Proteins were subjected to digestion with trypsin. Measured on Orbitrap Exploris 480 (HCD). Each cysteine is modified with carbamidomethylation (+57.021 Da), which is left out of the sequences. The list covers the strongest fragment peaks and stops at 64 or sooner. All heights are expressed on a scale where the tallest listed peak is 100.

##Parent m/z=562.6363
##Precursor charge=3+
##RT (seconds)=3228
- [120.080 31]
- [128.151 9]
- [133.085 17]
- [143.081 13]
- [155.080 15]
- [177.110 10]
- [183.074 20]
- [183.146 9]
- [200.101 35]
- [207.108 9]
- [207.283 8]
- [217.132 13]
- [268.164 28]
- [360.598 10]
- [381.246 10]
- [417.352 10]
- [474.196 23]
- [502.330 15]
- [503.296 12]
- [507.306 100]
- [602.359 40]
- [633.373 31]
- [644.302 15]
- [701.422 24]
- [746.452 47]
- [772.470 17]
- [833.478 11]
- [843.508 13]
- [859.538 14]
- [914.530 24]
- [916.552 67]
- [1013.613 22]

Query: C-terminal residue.
Arginine, written R.

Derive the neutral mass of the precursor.
Subtract 1.00728 from the m/z and multiply the result by 3: 1684.887 Da.

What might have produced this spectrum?
AQPFNDVAAAVVNTLR (prob. 0.99)

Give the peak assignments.
507.31  y10^2
602.36  y5
200.10  b2
120.08  immonium F
914.53  y9
701.42  y6
474.20  PFND internal
1013.61  y10
183.07  b2-NH3
772.47  y7
644.30  PFNDVA internal
843.51  y8
143.08  AA internal
503.30  y4

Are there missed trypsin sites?
Zero.

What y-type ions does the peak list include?
y4, y5, y6, y7, y8, y9 and y10.

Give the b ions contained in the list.
b2.